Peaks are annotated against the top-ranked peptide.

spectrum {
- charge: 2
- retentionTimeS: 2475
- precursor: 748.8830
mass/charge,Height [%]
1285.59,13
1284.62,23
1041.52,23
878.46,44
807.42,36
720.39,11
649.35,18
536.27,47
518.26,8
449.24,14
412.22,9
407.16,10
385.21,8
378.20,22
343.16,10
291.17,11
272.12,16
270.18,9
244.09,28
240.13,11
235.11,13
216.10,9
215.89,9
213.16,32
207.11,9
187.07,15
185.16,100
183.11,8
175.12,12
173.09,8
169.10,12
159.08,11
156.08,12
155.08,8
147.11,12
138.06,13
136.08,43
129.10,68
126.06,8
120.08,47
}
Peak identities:
y1 +K	147.11
y3 +GS	291.17
y4 +S	378.20
y5 +A	449.24
y6 +S	536.27
y7 +I	649.35
y8 +A	720.39
y9 +S	807.42
y10 +A	878.46
y11 +Y	1041.52
y14 +GDA	1284.62
b2 +IV	213.16
b3 +G	270.18
b4 +D	385.21
y1-H2O	129.10
y6-H2O	518.26
a2	185.16
int. AS	159.08
int. DA	187.07
int. AY-CO	207.11
int. ASG	216.10
int. AY	235.11
int. GDA	244.09
int. VGD	272.12
int. VGDA	343.16
int. GDAY	407.16
imm Y	136.08
Match: IVGDAYASAISASGSK (prob. 0.99)
Modifications: none
Elemental formula: C64H105N17O24
Bond coverage: 13 of 15
Precursor neutral mass: 1495.751 Da

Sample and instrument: Conditions of this sample: material: conidial surface peptides (trypsin shaving); medium: potato dextrose agar. Digested with trypsin. MS/MS acquired on Q Exactive HF.